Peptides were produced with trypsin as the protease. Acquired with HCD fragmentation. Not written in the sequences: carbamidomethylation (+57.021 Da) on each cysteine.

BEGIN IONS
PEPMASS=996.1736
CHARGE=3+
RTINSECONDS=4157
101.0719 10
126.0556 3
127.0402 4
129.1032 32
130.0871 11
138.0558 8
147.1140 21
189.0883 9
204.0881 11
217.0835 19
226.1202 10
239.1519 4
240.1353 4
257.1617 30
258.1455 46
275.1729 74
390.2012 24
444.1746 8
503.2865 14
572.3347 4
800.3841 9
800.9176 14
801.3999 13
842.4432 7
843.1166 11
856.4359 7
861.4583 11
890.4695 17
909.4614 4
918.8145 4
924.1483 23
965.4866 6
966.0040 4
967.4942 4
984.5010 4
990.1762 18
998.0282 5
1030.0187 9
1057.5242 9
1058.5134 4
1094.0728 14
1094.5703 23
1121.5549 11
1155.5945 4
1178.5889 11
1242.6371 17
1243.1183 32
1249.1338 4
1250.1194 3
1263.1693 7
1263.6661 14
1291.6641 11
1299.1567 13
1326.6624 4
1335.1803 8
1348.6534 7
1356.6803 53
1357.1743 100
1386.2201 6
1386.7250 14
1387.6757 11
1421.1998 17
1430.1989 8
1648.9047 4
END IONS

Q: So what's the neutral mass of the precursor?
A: 2985.499 Da, from (m/z − 1.00728) × 3.

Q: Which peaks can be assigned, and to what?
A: {"101.0719": "imm. Q", "129.1032": "y1-18", "130.0871": "y1-17", "147.1140": "y1", "189.0883": "a2", "217.0835": "b2", "226.1202": "int PQ", "257.1617": "y2-18", "258.1455": "y2-17", "275.1729": "y2", "390.2012": "y3", "444.1746": "b5-18", "503.2865": "y4", "800.3841": "b8", "800.9176": "y13^2", "890.4695": "y23^3", "924.1483": "y24^3", "990.1762": "parent-18^3", "1030.0187": "y17^2", "1057.5242": "b10", "1094.0728": "y18^2", "1094.5703": "y18^2 13C", "1121.5549": "b20^2", "1263.1693": "y21^2", "1263.6661": "y21^2 13C", "1299.1567": "b23^2", "1356.6803": "b24^2", "1357.1743": "b24^2 13C"}

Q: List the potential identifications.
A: SETSGPQIKELTDEEAERLQLEIDQK (prob. 99%)